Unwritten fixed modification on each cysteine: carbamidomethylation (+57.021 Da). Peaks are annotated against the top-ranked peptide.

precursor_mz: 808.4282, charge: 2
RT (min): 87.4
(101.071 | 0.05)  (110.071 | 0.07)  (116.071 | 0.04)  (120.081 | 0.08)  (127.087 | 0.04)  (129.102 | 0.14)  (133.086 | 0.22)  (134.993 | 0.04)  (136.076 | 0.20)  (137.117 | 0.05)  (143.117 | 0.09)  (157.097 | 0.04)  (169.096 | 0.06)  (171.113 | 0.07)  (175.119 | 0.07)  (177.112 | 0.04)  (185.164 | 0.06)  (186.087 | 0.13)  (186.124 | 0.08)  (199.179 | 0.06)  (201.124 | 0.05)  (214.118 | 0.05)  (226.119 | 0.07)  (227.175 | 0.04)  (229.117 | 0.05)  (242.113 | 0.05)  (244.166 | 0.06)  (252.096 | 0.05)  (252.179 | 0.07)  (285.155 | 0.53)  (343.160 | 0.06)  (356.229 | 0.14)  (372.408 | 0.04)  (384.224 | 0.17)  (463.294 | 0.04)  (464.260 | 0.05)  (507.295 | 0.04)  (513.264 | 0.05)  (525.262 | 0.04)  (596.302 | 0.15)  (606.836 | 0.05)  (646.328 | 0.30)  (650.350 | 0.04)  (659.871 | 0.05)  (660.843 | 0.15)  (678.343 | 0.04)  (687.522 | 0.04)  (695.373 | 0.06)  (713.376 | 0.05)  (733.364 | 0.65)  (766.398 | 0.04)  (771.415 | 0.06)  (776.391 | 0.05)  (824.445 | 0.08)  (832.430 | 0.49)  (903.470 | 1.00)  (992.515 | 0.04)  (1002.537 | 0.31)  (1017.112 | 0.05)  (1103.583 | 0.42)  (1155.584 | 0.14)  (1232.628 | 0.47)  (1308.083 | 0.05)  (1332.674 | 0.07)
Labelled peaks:
175.119: y1
646.328: y5
733.364: y6
832.430: y7
903.470: y8
1002.537: y9
1103.583: y10
1232.628: y11
171.113: b2
285.155: b3
384.224: b4
513.264: b5
713.376: b7
596.302: b6-H2O
695.373: b7-H2O
766.398: b8-H2O
143.117: a2
356.229: a4
186.087: int(AN)
186.124: int(NV-CO)
201.124: int(TV)
214.118: int(NV)
229.117: int(VE)
343.160: int(NVE)
Putative peptide: VANVETVAVSPTICR [0.99]
Modified residues: only the fixed ones; Monoisotopic mass: 1614.8399 Da; Error: +1.2 ppm; Bonds covered: 10 of 14; Species: Homo sapiens; Precursor neutral mass: 1614.842 Da

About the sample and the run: The origin of the sample is Homo sapiens. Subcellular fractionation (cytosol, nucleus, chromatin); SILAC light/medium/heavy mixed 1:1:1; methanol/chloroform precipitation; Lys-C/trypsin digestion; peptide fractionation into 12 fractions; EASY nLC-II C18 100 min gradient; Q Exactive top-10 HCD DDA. Precursor fragmentation: HCD.